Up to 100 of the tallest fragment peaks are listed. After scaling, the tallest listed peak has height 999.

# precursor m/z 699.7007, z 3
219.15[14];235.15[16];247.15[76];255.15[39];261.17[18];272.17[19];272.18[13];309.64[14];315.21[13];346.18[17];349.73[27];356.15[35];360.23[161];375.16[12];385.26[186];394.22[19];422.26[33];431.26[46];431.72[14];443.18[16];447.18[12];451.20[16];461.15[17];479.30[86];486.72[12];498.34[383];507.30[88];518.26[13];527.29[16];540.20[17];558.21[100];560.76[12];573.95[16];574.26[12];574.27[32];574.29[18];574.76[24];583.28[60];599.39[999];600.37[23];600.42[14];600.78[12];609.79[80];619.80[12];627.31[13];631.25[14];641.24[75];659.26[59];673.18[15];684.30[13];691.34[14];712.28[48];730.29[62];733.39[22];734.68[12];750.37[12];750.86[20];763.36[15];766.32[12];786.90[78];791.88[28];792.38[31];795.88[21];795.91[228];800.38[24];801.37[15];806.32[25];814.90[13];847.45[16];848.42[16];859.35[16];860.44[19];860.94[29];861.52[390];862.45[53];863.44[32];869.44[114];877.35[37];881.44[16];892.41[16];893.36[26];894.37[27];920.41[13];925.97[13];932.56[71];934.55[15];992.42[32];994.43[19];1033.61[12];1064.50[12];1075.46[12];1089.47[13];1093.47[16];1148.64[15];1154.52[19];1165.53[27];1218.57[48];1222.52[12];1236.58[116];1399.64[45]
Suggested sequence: VFIFPEQ(deam)SDTAYVTLIPR (0.98)
Molecular formula: C99H149N21O29
Mass error: -1.3 ppm
Bonds covered: 14 of 17
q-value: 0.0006
Protein's organism: Bos taurus
Precursor neutral mass: 2096.080 Da
Stretches of unproven order: V1-F2, P5-E6, P17-R18
What each peak is: [(219.15, "a2"), (247.15, "b2"), (255.15, "y2-NH3"), (272.17, "y2"), (349.73, "y6^2+"), (360.23, "b3"), (385.26, "y3"), (422.26, "y7-H2O^2+"), (431.26, "y7^2+"), (443.18, "internal PEQ(deam)S"), (479.30, "a4"), (498.34, "y4"), (507.30, "b4"), (558.21, "internal PEQ(deam)SD"), (599.39, "y5"), (659.26, "internal PEQ(deam)SDT"), (733.39, "b6"), (786.90, "y14-H2O^2+"), (795.91, "y14^2+"), (860.44, "y15-H2O^2+"), (860.94, "y15-NH3^2+"), (861.52, "y7"), (862.45, "b7"), (869.44, "y15^2+"), (925.97, "y16^2+"), (932.56, "y8"), (1033.61, "y9"), (1064.50, "b9"), (1148.64, "y10"), (1165.53, "b10"), (1218.57, "b11-H2O"), (1236.58, "b11"), (1399.64, "b12")]

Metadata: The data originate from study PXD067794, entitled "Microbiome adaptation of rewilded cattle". The sample is from Bos taurus. Experimental condition: material: feces; setting: rewilded free-ranging herd, forest and coastal foraging; extract: microbial cell protein, in-gel tryptic digest. Proteolysis: trypsin. The peptides were measured on timsTOF Pro.